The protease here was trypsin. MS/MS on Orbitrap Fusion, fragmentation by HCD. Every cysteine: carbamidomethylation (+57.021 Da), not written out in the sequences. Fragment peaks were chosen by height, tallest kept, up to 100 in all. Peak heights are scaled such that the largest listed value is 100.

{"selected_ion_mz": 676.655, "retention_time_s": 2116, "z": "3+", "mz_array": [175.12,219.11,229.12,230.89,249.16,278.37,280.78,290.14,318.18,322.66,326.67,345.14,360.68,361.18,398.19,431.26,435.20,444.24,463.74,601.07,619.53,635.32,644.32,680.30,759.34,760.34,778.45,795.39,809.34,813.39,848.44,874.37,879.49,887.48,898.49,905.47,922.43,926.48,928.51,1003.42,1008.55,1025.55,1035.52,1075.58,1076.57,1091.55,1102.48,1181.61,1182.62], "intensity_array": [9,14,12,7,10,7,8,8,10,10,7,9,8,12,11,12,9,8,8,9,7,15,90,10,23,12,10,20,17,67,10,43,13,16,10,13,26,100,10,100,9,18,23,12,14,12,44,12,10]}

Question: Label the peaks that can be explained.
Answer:
y1	175.12
y2	290.14
y3	361.18
y5	644.32
y5++	322.66
y6	759.34
y7	874.37
y8	1003.42
y9	1102.48
y12++	680.30
b8	813.39
b9	926.48
b9++	463.74
b10	1025.55
b8-H2O	795.39
b8-H2O++	398.19
internal VE	229.12

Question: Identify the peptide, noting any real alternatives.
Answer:
1. HLLSMSSGLVEDDPWADR (confidence 99%)

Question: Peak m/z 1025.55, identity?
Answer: What appears at m/z 1025.55 is b10, namely the first 10 residues (HLLSMSSGLV), charge 1+.

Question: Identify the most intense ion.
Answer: Ion b9 is the peak at m/z 926.48: the first 9 residues (HLLSMSSGL), charge 1+.

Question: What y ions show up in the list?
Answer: y1, y2, y3, y5, y6, y7, y8, y9 and y12.

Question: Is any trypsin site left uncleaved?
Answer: No.